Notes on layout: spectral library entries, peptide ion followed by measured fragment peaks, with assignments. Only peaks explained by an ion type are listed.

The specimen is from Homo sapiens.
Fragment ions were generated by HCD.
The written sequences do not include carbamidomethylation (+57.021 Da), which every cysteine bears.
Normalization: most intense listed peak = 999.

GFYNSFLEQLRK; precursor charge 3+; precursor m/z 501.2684
  120.082|284 immonium F
  129.103|18 y1-H2O
  136.077|223 immonium Y
  147.113|18 y1
  177.103|704 a2
  205.099|146 b2
  250.120|12 internal YN-CO
  278.115|64 internal YN
  303.216|17 y2
  365.148|17 internal YNS
  368.162|14 b3
  416.303|11 y3
  433.237|28 y10^3+
  467.283|36 y7^2+
  482.261|28 y11^3+
  495.266|11 precursor-H2O^3+
  495.600|18 precursor-H2O^3+ iso1
  510.799|127 y8^2+
  544.363|25 y4
  558.816|15 y9-H2O^2+
  559.310|49 y9-NH3^2+
  567.821|315 y9^2+
  640.348|35 y10-H2O^2+
  640.841|99 y10-NH3^2+
  649.353|999 y10^2+
  673.406|58 y5
  786.488|59 y6
  933.556|28 y7
  1020.592|40 y8
Confidence: 0.99

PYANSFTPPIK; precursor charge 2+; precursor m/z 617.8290
  120.081|111 immonium F
  129.103|79 y1-H2O
  130.087|70 y1-NH3
  136.076|315 immonium Y
  147.113|74 y1
  233.129|750 a2
  235.106|57 internal YA
  261.123|359 b2
  332.159|141 b3
  357.250|71 y3
  436.294|91 y4-H2O
  454.303|999 y4
  555.349|101 y5
  789.447|144 y7
  903.491|114 y8
  974.542|653 y9
  1137.581|119 y10
Confidence: 0.99